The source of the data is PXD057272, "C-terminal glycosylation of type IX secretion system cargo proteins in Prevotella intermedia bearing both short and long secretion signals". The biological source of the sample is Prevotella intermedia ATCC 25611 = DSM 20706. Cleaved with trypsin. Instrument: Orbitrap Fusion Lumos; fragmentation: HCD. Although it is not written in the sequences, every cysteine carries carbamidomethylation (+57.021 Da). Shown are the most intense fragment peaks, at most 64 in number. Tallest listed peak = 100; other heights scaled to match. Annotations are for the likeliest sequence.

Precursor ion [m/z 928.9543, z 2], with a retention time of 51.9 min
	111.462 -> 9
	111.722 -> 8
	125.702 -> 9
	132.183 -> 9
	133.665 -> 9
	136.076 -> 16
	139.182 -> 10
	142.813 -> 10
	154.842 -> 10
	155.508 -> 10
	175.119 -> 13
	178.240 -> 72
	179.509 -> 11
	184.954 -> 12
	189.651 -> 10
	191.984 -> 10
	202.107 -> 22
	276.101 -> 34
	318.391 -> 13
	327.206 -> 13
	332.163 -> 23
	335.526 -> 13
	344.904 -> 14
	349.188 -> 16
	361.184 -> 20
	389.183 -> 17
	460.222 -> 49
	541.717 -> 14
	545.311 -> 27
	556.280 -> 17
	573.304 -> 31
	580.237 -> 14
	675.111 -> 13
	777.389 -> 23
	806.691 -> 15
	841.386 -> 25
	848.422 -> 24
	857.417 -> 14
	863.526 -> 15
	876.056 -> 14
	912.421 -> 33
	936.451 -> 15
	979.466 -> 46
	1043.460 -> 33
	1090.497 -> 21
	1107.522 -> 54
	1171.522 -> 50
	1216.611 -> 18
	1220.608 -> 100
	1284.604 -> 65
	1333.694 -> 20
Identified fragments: 136.076: immonium Y, 175.119: y1, 276.101: int(AGM(ox)), 332.163: b3, 361.184: y3, 389.183: int(M(ox)QI), 460.222: b4, 545.311: a5, 556.280: b5-NH3, 573.304: b5, 777.389: y7-CH4SO, 841.386: y7, 848.422: y8-CH4SO, 912.421: y8, 979.466: y9-CH4SO, 1043.460: y9, 1107.522: y10-CH4SO, 1171.522: y10, 1220.608: y11-CH4SO, 1284.604: y11, 1333.694: y12-CH4SO
Candidate peptides: {"LAM(ox)QIIQMAGM(ox)YLGER": "99%"}
Mods: oxidation on M3 and oxidation on M11 | Chemical formula: C79H133N21O24S3 | Calculated mass: 1855.8994 Da | Backbone bonds with an ion: 9 of 15 | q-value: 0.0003